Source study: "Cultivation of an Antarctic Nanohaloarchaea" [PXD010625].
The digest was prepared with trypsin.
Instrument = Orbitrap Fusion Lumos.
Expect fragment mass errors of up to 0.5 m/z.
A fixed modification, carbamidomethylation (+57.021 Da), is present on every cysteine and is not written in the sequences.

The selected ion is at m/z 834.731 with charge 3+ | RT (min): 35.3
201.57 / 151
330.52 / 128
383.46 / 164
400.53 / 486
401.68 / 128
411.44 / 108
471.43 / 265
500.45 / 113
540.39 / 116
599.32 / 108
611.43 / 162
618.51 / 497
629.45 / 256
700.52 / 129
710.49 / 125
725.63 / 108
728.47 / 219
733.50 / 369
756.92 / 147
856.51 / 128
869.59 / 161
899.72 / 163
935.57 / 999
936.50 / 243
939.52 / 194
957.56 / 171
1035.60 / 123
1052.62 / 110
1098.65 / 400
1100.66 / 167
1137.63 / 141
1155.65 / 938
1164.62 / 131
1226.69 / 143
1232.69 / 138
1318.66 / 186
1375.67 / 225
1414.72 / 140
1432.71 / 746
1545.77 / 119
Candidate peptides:
1) EVAEEAVQTLGGYGYTTDFAPQR (firm, 99%)
PTMs: none; Elemental formula: C110H164N28O39; Explained intensity: 80%; Bonds covered: 16 of 22; Measured neutral mass: 2501.171 Da; Order taken from the database: E1-A6
Annotated peaks:
m/z 400.53: y3+
m/z 401.68: y3+ 13C
m/z 471.43: y4+
m/z 540.39: b5-H2O+
m/z 611.43: b6-H2O+
m/z 618.51: y5+
m/z 629.45: b6+
m/z 700.52: a7+
m/z 710.49: b7-H2O+
m/z 728.47: b7+
m/z 733.50: y6+
m/z 856.51: b8+
m/z 935.57: y8+
m/z 936.50: y8+ 13C
m/z 939.52: b9-H2O+
m/z 957.56: b9+
m/z 1098.65: y9+
m/z 1100.66: b21++
m/z 1137.63: y21++ or y10-H2O+
m/z 1155.65: y10+
m/z 1164.62: b22++
m/z 1318.66: y11+
m/z 1375.67: y12+
m/z 1414.72: y13-H2O+
m/z 1432.71: y13+
m/z 1545.77: y14+